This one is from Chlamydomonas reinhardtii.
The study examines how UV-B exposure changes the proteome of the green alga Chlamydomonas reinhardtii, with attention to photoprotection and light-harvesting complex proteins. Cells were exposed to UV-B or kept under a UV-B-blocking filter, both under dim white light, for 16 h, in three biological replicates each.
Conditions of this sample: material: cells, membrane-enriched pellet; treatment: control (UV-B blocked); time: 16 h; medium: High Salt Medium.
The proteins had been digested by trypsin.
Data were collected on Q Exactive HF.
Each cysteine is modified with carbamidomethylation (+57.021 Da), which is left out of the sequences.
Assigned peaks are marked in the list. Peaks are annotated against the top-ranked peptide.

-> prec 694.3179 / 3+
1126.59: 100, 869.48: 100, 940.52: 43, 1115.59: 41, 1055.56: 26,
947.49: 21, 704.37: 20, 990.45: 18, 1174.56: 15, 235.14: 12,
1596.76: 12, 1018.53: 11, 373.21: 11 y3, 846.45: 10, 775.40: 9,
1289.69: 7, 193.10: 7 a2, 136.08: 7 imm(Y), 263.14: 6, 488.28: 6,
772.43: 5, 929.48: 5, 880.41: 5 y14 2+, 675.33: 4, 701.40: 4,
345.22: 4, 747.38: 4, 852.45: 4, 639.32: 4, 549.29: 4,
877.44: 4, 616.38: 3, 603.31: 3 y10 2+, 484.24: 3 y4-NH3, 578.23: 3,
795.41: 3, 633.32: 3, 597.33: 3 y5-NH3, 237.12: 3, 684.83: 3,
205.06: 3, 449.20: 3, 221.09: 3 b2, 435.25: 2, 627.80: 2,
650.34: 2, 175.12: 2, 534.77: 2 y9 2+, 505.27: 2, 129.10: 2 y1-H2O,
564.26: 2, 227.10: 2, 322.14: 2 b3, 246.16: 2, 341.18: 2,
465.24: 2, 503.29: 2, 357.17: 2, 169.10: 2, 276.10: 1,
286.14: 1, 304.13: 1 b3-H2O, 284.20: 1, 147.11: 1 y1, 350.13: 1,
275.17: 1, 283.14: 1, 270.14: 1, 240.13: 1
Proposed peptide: GYTYDFEHGPHYLQPEK
Chance of being right: 0.90
Modifications: none
Precursor error: -0.4 ppm
Matched intensity: 8%
Bond coverage: 6 of 16
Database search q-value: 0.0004
Protein: Uncharacterized protein (CHLRE_07g349350v5, A8IU42)
Location: 49-65
Measured neutral mass: 2079.932 Da
Residues whose order the peaks leave open: G1-Y2, Y4-E7, G9-Q14, P15-E16